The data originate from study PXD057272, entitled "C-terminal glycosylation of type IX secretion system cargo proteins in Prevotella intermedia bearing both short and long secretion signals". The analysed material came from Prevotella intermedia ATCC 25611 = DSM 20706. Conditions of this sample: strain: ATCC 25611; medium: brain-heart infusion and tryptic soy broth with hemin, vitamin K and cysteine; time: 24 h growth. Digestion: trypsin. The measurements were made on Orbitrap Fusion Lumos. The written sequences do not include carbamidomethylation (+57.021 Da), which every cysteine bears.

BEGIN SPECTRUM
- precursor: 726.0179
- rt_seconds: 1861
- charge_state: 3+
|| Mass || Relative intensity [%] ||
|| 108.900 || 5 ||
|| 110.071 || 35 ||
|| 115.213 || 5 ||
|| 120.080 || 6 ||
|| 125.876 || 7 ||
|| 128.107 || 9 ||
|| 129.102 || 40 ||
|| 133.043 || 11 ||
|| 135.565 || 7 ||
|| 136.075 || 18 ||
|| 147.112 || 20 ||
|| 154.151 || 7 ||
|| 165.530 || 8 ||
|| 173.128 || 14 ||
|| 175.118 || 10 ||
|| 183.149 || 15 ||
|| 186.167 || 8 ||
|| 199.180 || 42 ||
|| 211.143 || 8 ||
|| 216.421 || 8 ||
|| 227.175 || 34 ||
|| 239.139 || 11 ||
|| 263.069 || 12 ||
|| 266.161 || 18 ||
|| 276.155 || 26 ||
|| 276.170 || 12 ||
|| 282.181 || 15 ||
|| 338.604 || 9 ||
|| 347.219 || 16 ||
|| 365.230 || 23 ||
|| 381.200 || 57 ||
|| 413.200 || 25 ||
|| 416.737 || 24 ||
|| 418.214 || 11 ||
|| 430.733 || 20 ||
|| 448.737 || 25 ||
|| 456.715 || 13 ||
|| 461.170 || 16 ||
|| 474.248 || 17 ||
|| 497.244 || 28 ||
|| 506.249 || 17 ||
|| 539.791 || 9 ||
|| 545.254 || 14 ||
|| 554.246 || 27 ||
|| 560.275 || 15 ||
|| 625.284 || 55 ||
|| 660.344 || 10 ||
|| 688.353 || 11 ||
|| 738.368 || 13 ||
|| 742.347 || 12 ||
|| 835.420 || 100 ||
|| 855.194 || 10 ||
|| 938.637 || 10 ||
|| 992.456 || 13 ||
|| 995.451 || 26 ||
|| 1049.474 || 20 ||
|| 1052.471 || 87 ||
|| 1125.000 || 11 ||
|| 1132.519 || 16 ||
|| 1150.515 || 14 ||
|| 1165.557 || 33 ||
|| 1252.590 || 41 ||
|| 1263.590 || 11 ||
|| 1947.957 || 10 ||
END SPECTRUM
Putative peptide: HKVPTDM[Oxidation]VSIGCPIAYDEK
Reliability: firm
Formula: C94H150N24O31S2
Theoretical neutral mass: 2175.0340 Da
Error: -1.0 ppm
Share of listed intensity explained: 59%
Bonds covered: 13 of 18
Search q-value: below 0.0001
Stretches of unproven order: H1-K2, P4-M7, Y16-D17
Labelled peaks:
* 835.42 = y7
* 1052.47 = y9
* 625.28 = y5
* 1252.59 = y11
* 129.10 = y1-H2O
* 110.07 = immonium H
* 1165.56 = y10
* 497.24 = b9-H2O²⁺
* 554.25 = y4
* 995.45 = y8
* 276.16 = y2
* 413.20 = b7²⁺
* 365.23 = b3
* 147.11 = y1
* 136.08 = immonium Y
* 266.16 = b2
* 506.25 = b9²⁺
* 347.22 = b3-H2O
* 461.17 = int(PTDM[Oxidation])
* 282.18 = int(PIA)
* 183.15 = int(PI-CO)
* 560.28 = int(PIAYD)
* 738.37 = y6
* 263.07 = int(DM[Oxidation])
* 418.21 = y7²⁺
* 133.04 = immonium C(cam)
* 660.34 = b6-H2O
* 211.14 = int(PI)